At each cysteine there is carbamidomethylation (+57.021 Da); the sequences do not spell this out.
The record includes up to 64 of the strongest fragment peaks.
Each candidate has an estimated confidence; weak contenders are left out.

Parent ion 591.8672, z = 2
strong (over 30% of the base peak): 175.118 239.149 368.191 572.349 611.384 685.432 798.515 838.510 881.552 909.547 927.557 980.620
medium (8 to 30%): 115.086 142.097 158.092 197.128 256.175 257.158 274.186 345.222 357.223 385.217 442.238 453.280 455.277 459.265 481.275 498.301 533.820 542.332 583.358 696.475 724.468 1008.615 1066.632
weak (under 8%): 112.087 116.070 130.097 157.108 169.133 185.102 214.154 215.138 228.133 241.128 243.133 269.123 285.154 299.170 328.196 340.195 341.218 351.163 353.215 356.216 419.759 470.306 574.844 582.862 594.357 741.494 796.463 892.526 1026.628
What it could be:
* VREIIINAVR (confident, 99%)
PTMs: none
Elemental formula: C52H95N17O14
Precursor error: -3.9 ppm
Bond coverage: 9 of 9
Taxon: Homo sapiens
Neutral mass: 1181.720 Da
Stretches of unproven order: none
Annotation:
  175.118 y1
  274.186 y2
  345.222 y3
  459.265 y4
  572.349 y5
  685.432 y6
  798.515 y7
  927.557 y8
  542.332 y9++
  256.175 b2
  385.217 b3
  498.301 b4
  611.384 b5
  724.468 b6
  838.510 b7
  419.759 b7++
  909.547 b8
  455.277 b8++
  1008.615 b9
  157.108 y1-H2O
  158.092 y1-NH3
  257.158 y2-NH3
  328.196 y3-NH3
  442.238 y4-NH3
  1066.632 y9-NH3
  533.820 y9-NH3++
  239.149 b2-NH3
  368.191 b3-NH3
  481.275 b4-NH3
  594.357 b5-NH3
  892.526 b8-NH3
  357.223 a3
  470.306 a4
  696.475 a6
  881.552 a8
  980.620 a9
  582.862 parent-H2O++
  583.358 parent-NH3++
  215.138 internal EI-CO
  228.133 internal IN
  243.133 internal EI
  285.154 internal NAV
  299.170 internal INA
  341.218 internal IIN
  356.216 internal EII
  112.087 Imm-R-NH3

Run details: The sample originates from Homo sapiens. Protease used: trypsin. Ion dissociation was performed by HCD.